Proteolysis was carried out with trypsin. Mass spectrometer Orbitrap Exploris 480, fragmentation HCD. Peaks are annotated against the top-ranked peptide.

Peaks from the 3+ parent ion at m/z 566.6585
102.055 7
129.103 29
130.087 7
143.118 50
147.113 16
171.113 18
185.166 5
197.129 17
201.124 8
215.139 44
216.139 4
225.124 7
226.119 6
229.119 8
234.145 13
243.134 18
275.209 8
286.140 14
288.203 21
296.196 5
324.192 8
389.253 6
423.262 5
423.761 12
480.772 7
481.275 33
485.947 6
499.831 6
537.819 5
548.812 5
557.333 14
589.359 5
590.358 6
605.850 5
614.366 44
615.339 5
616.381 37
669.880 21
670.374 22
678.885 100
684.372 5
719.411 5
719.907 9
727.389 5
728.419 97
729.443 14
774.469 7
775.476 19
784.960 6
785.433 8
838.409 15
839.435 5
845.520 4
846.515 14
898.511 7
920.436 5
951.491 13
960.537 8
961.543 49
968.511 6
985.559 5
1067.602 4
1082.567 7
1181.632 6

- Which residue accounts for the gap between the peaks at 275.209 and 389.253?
  The match is asparagine (N): gap 114.044, residue mass 114.043.

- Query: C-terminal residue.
  The residue is lysine (K).

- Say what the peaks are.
  102.055: a_1, 129.103: y_1-H2O, 130.087: y_1-NH3, 147.113: y_1, 201.124: int VE-CO, 215.139: a_2, 225.124: b_2-H2O, 229.119: int VE, 243.134: b_2, 275.209: y_2, 324.192: b_3-H2O, 389.253: y_3, 485.947: y_13^3+, 499.831: y_9^2+, 557.333: y_10^2+, 605.850: y_11-NH3^2+, 614.366: y_11^2+, 616.381: y_6, 669.880: y_12-H2O^2+, 670.374: y_12-NH3^2+, 678.885: y_12^2+, 719.411: y_13-H2O^2+, 719.907: y_13-NH3^2+, 728.419: y_13^2+, 784.960: y_14^2+, 838.409: b_7-H2O, 951.491: b_8-H2O

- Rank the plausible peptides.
  ELVENDRIIGGINKK (99%)
Likely also present: GIDAGKLEISK/2 at m/z 565.83, with 171.113: b_2, 234.145: y_2, 286.140: b_3, 589.359: y_5, 774.469: y_7, 960.537: y_9